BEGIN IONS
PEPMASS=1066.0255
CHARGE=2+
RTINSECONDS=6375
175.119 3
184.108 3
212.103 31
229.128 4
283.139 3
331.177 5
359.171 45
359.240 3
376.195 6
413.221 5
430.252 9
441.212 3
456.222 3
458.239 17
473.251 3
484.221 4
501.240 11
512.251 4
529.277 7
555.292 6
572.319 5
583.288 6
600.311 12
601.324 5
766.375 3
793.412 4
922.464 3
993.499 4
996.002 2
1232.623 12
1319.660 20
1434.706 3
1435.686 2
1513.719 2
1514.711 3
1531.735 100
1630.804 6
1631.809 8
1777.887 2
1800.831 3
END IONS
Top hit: AAPNFVPDSPAAAEYAAEIAR
Conf.: 0.99
Other contenders: nothing close
Molecular formula: C95H143N25O31
Intensity explained: 86%
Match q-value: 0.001
From protein: Tol-Pal system protein TolB (tolB, Q5LNU4)
Protein positions: 41-61
Organism: Ruegeria pomeroyi
Peptide ends: one end was not made by the enzyme
Stretches of unproven order: A1-N4, P10-A12, Y15-E18, I19-A20
Interpreted peaks: y(1) 175.119, int. PN-28 184.108, int. PN 212.103, y(2)-17 229.128, int. APN 283.139, int. PNF 359.171, y(3) 359.240, int. PNFV 458.239, a(5) 473.251, b(5)-17 484.221, b(5) 501.240, int. PNFVP 555.292, a(6) 572.319, b(6)-17 583.288, b(6) 600.311, y(15)^2 766.375, y(7) 793.412, y(8) 922.464, y(9) 993.499, y(12) 1232.623, y(13) 1319.660, y(14) 1434.706, y(15)-18 1513.719, y(15)-17 1514.711, y(15) 1531.735, y(16) 1630.804, y(16) iso1 1631.809, y(17) 1777.887

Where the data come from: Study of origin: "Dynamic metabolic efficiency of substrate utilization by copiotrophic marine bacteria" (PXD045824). The study's record names Alteromonas macleodii and Ruegeria pomeroyi DSS-3. Conditions of this sample: strain: DSS-3; material: cells; medium: acetate. Proteolysis: trypsin. Mass spectrometer: Orbitrap Fusion.